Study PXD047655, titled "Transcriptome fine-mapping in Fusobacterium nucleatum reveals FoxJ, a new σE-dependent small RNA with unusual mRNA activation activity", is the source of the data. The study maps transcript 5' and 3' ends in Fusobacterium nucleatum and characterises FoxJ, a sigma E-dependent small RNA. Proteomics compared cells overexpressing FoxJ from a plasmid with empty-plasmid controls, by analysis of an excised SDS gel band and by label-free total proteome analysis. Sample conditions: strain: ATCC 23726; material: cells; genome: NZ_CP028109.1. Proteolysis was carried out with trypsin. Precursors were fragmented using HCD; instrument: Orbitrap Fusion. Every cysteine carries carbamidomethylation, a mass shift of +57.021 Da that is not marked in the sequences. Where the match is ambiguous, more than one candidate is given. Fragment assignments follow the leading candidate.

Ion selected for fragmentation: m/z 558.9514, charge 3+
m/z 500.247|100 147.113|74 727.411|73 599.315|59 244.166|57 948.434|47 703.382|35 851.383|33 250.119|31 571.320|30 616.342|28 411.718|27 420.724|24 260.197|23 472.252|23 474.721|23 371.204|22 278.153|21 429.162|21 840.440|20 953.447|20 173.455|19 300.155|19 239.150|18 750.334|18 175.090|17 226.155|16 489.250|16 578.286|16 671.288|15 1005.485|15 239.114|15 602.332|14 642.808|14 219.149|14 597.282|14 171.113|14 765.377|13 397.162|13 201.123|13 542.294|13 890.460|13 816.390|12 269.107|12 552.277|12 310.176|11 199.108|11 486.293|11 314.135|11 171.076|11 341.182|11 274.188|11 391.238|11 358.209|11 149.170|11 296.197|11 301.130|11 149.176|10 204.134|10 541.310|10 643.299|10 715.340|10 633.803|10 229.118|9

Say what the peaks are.
y1 +K	147.113
y2 +M	278.153
y3 +L	391.238
y6 +DDE	750.334
y7 +T	851.383
y8 +P	948.434
y8++	474.721
b3 +VRD	371.204
b4 +E	500.247
b5 +V	599.315
b6 +K	727.411
b10++	578.286
b11++ +E	642.808
b2-NH3	239.150
b11-H2O++	633.803
a4	472.252
a5	571.320
int PT-CO	171.113
int PT	199.108
int EV-CO	201.123
int KP	226.155
int EV	229.118
int PTD	314.135
int PTDD	429.162
int PTDDEL	671.288

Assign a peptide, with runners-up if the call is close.
VRDEVKPTDDELMK 99%
Probable co-eluting peptide: NYHTLMNPK, 2+, precursor 559.28. Ions: y2 244.166, y3 358.209, y4 489.250, y5 602.332, y6 703.382, y7 840.440